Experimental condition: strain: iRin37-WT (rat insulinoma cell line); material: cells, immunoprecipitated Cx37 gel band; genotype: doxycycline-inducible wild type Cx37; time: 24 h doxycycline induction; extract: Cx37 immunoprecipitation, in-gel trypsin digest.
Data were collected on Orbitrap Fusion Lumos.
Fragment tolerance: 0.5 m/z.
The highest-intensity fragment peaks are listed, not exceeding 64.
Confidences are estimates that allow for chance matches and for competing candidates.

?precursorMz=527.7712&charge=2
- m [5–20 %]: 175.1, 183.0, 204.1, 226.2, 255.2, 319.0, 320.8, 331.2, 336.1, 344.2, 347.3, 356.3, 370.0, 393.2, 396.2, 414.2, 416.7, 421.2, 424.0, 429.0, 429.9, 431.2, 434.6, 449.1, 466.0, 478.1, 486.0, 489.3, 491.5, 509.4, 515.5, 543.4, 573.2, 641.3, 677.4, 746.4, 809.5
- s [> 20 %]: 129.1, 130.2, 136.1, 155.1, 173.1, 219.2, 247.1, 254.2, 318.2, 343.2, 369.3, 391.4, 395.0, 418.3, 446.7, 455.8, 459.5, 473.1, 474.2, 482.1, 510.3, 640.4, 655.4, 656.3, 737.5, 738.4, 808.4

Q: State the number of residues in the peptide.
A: The peptide is 10 residues long.

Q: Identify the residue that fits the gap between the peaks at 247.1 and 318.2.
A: The observed gap, 71.1, agrees with the residue mass of alanine (A), 71.0.

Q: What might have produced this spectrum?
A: M[+15.9949]VAPPAEPAR (prob. 0.99)

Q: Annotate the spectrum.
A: 737.5 is y7, 738.4 is y7 M+1, 318.2 is b3, 219.2 is a2, 808.4 is y8, 247.1 is b2, 343.2 is y3, 369.3 is y7 2+, 640.4 is y6, 175.1 is y1, 320.8 is y6 2+, 543.4 is y5

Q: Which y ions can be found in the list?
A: y1, y3, y5, y6, y7 and y8.

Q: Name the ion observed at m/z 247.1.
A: Identity of m/z 247.1: b2 - the first 2 residues (MV), charge 1+.

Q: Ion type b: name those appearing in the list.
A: b2 and b3.